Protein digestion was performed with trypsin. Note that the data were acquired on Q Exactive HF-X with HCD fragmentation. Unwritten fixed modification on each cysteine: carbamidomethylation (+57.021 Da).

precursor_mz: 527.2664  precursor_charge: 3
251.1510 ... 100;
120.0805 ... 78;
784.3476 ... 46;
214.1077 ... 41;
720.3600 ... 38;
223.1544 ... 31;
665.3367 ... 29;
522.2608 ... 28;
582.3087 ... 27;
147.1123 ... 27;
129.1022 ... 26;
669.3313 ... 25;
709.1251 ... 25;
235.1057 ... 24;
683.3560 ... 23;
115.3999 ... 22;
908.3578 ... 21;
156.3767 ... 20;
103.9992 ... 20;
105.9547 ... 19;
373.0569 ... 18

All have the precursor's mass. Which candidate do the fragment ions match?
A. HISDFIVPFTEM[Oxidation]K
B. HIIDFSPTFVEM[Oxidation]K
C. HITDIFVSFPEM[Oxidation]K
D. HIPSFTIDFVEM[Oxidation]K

D, peptide HIPSFTIDFVEM[Oxidation]K. Matches (b and y ions) = 3 for A, 5 for B, 3 for C and 8 for D.

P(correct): 99%
Assigned peaks: 120.0805 immonium F; 129.1022 y1-H2O; 147.1123 y1; 223.1544 a2; 251.1510 b2; 522.2608 y4; 582.3087 b5; 665.3367 y11++; 669.3313 y5; 683.3560 b6; 720.3600 y6-CH4SO; 784.3476 y6